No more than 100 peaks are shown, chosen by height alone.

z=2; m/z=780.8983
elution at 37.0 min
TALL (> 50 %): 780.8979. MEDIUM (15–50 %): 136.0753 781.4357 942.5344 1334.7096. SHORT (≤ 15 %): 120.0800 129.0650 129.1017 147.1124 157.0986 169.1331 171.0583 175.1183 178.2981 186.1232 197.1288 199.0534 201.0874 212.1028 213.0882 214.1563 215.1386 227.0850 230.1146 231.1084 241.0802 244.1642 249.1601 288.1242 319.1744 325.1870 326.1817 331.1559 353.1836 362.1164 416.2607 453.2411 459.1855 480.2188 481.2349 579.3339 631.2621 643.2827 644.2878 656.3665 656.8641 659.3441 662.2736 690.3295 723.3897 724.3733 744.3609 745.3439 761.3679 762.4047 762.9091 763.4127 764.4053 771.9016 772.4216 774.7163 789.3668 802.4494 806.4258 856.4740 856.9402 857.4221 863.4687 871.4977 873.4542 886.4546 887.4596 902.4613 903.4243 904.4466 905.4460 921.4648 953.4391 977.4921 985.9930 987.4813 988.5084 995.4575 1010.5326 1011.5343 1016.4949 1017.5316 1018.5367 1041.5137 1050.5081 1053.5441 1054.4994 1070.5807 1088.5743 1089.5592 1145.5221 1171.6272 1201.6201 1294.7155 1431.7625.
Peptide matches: unidentified
Observed mass: 1559.782 Da

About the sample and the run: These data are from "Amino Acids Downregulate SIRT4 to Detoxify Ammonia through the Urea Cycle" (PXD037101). Species: Mus musculus. FASP digestion with trypsin, immunoaffinity enrichment of carbamyl-lysine peptides with a pan-anti-carbamyl lysine antibody, desalting; nanoLC C18 reversed-phase on an Orbitrap Fusion Lumos, data-dependent acquisition with HCD fragmentation. Experimental condition: material: liver; extract: carbamyl-lysine peptide immunoenrichment. The proteins had been digested by trypsin. Which instrument and fragmentation? Orbitrap Fusion Lumos and HCD.